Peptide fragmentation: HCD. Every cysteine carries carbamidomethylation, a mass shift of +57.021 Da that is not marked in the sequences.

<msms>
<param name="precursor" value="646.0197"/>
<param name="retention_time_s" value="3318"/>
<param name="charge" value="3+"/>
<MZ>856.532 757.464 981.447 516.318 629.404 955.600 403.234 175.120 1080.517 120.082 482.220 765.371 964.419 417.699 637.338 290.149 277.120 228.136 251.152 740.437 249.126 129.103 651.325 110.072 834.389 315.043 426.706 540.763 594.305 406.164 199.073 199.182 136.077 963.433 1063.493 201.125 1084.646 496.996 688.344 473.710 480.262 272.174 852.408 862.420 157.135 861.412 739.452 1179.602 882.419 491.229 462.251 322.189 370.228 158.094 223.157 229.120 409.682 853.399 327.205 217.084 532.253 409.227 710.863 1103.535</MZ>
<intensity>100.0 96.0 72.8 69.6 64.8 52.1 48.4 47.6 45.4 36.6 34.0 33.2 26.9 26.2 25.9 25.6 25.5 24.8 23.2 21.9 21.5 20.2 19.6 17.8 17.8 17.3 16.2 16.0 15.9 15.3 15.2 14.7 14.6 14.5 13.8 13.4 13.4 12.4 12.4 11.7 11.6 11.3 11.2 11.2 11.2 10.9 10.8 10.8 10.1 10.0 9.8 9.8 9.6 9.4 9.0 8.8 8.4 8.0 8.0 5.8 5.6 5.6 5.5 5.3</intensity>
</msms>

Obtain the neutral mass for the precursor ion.
1935.037 Da, obtained as 3 × (m/z − 1.00728).

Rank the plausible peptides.
HLASANGNSEVVKLLLDR (90%)

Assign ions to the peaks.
{"y1": 175.120, "y2": 290.149, "y3": 403.234, "y4": 516.318, "y5": 629.404, "b2": 251.152, "b3": 322.189, "b4": 409.227, "b5": 480.262, "b6": 594.305, "b7": 651.325, "b8": 765.371, "b9": 852.408, "b9++": 426.706, "b10": 981.447, "b10++": 491.229, "b11": 1080.517, "b11++": 540.763, "y1-NH3": 158.094, "b5-H2O": 462.251, "b9-H2O": 834.389, "b9-H2O++": 417.699, "b10-H2O": 963.433, "b10-NH3": 964.419, "b10-H2O++": 482.220, "b11-NH3": 1063.493, "b11-NH3++": 532.253, "a2": 223.157, "internal-SE-H2O": 199.073, "internal-EV-CO": 201.125, "internal-SE": 217.084, "internal-EV": 229.120, "Imm-H": 110.072}

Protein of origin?
Putative POTE ankyrin domain family member M (POTEM, A6NI47), residues 178 to 195 (other genes whose proteins hold it: 4).

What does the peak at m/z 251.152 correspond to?
The annotation at m/z 251.152 is b2, which stands for the first 2 residues (HL), charge 1+.

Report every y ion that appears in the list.
y1, y2, y3, y4 and y5.